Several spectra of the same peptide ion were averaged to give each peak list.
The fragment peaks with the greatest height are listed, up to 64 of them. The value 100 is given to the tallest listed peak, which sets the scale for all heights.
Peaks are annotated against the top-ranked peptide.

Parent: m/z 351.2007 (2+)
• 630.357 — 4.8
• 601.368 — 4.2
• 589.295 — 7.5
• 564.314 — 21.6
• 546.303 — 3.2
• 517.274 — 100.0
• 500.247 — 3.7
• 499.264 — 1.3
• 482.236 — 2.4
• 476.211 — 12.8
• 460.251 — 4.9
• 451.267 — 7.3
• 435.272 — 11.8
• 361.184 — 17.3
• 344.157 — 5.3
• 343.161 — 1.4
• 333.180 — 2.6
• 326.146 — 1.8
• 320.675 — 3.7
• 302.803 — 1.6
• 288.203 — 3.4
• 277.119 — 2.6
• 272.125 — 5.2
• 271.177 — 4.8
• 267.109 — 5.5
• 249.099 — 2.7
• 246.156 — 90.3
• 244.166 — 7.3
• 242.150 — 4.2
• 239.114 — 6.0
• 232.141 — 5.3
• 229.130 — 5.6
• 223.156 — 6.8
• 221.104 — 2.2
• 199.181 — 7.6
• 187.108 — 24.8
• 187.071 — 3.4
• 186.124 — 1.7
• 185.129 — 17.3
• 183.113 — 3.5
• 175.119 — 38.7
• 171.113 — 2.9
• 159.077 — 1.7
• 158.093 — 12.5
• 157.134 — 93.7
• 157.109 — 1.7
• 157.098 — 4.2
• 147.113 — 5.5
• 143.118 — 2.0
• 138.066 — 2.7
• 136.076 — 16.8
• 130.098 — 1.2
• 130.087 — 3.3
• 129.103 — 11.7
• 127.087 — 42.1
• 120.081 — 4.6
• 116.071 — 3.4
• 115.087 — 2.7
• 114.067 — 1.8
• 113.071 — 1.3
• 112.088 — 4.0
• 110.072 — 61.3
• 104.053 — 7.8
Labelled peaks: 175.119 (y1 +R) | 246.156 (y2 +A) | 361.184 (y3 +D) | 460.251 (y4 +V) | 517.274 (y5 +G) | 630.357 (y6 +L) | 185.129 (b2 +AL) | 242.150 (b3 +G) | 157.109 (y1-H2O) | 158.093 (y1-NH3) | 229.130 (y2-NH3) | 344.157 (y3-NH3) | 499.264 (y5-H2O) | 500.247 (y5-NH3) | 157.134 (a2) | 129.103 (int(GV-CO)) | 143.118 (int(LG-CO)) | 157.098 (int(GV)) | 159.077 (int(DA-CO)) | 171.113 (int(LG)) | 187.071 (int(DA)) | 272.125 (int(GVD)) | 343.161 (int(GVDA)) | 112.088 (immonium R-NH3)
Ranking: {"ALGVDAR": 0.99}
PTMs: none; Theoretical neutral mass: 700.3868 Da; Share of listed intensity explained: 58%; Bond coverage: 6 of 6; Residues the ladder does not order: none

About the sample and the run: Organism of origin: Escherichia coli. The fragmentation method was HCD.